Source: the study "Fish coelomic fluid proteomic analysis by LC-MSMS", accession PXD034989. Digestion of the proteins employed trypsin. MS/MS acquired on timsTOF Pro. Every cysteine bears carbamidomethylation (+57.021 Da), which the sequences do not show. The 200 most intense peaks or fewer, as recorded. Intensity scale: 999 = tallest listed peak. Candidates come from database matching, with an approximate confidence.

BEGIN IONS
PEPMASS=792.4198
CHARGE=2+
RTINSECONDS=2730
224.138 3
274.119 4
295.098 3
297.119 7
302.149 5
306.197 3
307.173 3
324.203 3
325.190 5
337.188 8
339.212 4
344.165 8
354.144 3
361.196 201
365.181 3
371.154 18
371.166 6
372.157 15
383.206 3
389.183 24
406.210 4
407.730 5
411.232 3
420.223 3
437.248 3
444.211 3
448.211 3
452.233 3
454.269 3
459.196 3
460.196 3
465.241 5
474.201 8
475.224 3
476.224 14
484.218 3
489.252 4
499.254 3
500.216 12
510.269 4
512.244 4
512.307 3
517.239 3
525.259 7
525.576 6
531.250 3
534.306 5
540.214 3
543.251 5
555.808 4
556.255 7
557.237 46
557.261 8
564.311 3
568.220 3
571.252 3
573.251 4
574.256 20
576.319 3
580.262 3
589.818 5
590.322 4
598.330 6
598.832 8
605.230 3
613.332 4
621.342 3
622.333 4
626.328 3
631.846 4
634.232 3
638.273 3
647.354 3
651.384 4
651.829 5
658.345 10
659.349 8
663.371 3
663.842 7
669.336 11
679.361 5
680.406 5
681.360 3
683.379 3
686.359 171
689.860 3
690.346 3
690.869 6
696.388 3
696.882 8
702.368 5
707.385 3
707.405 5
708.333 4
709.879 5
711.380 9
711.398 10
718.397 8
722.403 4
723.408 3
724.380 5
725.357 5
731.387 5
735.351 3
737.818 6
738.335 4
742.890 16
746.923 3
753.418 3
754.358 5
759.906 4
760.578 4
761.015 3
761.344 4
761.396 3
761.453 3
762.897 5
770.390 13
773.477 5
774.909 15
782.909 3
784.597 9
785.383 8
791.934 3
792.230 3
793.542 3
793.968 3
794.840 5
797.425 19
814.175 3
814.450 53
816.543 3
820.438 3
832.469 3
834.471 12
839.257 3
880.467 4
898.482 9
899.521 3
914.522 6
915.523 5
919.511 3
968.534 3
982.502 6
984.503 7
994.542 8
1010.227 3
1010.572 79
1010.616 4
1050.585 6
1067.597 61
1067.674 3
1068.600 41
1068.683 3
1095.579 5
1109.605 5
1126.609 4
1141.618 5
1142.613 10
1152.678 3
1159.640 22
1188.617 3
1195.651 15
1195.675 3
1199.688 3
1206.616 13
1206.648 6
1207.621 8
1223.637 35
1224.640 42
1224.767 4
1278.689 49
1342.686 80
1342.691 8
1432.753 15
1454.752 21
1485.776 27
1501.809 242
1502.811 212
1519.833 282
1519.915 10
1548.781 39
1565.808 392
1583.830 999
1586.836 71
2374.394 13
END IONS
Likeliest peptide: QLM[Oxidation]QGPVKPLDWR [near certain]
Mods: oxidation on M3 | Elemental formula: C71H114N20O19S | Precursor mass error: -2.5 ppm | Observed mass: 1582.825 Da | Order taken from the database: Q1-L2, P6-V7, P9-L10, W12-R13
Interpreted peaks: 1583.830 precursor | 361.196 y2 | 686.359 y5 | 1342.686 y11 | 1010.572 y8 | 1067.597 y9 | 814.450 y6 | 1278.689 y11-CH4SO | 557.237 b5-NH3 | 1224.640 b11 iso1 | 1068.600 y9 iso1 | 1223.637 b11 | 389.183 b3 | 1159.640 b11-CH4SO | 574.256 b5 | 797.425 y6-NH3 | 1195.651 y10 | 476.224 y3 | 1206.616 b11-NH3 | 500.216 b4-NH3 | 669.336 y5-NH3 | 898.482 b8 | 598.832 y10(2+) iso1 | 1207.621 b11-NH3 iso1 | 556.255 b5-H2O | 598.330 y10(2+) | 407.730 y6(2+) | 534.306 y9(2+) | 589.818 y10-NH3(2+) | 590.322 y10-NH3(2+) iso1 | 880.467 b8-H2O | 512.244 int. PLDW | 517.239 b4 | 459.196 y3-NH3 | 224.138 b2-H2O